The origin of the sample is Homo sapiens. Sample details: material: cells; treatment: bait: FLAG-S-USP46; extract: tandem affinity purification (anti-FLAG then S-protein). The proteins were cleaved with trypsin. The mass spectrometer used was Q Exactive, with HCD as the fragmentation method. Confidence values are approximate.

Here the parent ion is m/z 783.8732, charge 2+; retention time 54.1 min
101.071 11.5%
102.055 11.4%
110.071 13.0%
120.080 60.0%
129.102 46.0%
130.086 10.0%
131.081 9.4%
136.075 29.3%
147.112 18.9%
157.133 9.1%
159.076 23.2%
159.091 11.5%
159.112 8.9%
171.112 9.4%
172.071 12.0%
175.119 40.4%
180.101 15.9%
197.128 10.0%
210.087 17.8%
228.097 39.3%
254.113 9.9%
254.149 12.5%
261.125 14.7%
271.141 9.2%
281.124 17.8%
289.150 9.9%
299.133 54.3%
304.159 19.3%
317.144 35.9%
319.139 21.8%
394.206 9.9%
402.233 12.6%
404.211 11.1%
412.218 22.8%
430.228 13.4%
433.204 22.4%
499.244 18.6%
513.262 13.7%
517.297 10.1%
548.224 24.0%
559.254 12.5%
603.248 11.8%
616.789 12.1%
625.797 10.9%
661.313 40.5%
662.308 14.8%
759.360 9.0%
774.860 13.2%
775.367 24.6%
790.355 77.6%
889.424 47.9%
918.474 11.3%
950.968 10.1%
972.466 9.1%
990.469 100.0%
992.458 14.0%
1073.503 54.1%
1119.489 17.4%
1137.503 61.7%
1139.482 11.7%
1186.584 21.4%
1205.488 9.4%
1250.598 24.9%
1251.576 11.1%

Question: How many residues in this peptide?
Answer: 14 residues.

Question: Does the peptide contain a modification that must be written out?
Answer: The answer is yes: oxidation on M6.

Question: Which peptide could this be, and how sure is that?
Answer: GTSALM[Oxidation]TVELDEER (confidence 99%)

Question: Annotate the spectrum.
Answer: 102.055 -> E immonium; 131.081 -> a(2); 159.076 -> b(2); 175.119 -> y(1); 228.097 -> b(3)-H2O; 261.125 -> LM[Oxidation] internal; 289.150 -> a(4); 299.133 -> b(4)-H2O; 304.159 -> y(2); 317.144 -> b(4); 402.233 -> a(5); 412.218 -> b(5)-H2O; 430.228 -> b(5); 433.204 -> y(3); 513.262 -> b(6)-CH4SO; 548.224 -> y(4); 559.254 -> b(6)-H2O; 616.789 -> y(10)-H2O^2+; 625.797 -> y(10)^2+; 661.313 -> y(5); 774.860 -> prec-H2O^2+; 775.367 -> prec-H2O^2+ M+1; 790.355 -> y(6); 889.424 -> y(7); 972.466 -> y(8)-H2O; 990.469 -> y(8); 1073.503 -> y(9)-CH4SO; 1119.489 -> y(9)-H2O; 1137.503 -> y(9); 1186.584 -> y(10)-CH4SO; 1250.598 -> y(10)

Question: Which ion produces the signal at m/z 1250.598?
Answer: The annotation at m/z 1250.598 is y(10), which stands for the last 10 residues (LMTVELDEER), charge 1+.

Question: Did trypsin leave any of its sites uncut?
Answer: Zero.

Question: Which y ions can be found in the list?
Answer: y1, y2, y3, y4, y5, y6, y7, y8, y9 and y10.

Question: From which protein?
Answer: Supervillin (SVIL, O95425), residues 1827 to 1840.